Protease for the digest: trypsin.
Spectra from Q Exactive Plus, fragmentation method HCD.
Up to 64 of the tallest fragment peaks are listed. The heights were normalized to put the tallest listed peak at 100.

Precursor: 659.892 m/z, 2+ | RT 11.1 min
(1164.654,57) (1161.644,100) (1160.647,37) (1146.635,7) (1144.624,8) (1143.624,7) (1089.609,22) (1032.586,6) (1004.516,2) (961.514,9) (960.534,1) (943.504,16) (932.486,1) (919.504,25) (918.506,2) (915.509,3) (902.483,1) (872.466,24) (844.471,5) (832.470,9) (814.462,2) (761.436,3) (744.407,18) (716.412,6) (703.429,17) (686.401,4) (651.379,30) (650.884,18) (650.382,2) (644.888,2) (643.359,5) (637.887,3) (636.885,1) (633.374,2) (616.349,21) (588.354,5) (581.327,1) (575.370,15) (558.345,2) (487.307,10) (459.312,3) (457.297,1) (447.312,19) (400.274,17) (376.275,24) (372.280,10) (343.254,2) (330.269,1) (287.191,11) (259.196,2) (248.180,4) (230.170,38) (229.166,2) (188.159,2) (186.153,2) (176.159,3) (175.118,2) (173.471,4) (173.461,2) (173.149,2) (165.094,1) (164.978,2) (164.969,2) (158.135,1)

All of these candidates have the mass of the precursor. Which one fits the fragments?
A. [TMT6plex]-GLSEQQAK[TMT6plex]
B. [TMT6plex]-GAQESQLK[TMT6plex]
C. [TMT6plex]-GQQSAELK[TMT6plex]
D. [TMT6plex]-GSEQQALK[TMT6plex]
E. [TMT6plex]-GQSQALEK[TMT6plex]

[TMT6plex]-GLSEQQAK[TMT6plex], choice A. Matched b and y ions per candidate: 14 for A, 4 for B, 4 for C, 4 for D and 5 for E.

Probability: 99%
Ion assignments: 230.170 (intact tag), 259.196 (a1+), 287.191 (b1+), 372.280 (a2+), 376.275 (y1+), 400.274 (b2+), 447.312 (y2+), 459.312 (a3+), 487.307 (b3+), 558.345 (y3-NH3+), 575.370 (y3+), 588.354 (a4+), 616.349 (b4+), 650.884 (p-H2O++), 651.379 (p-NH3++), 686.401 (y4-NH3+), 703.429 (y4+), 716.412 (a5+), 744.407 (b5+), 814.462 (y5-H2O+), 832.470 (y5+), 844.471 (a6+), 872.466 (b6+), 902.483 (y6-NH3+), 915.509 (a7+), 919.504 (y6+), 943.504 (b7+), 1032.586 (y7+)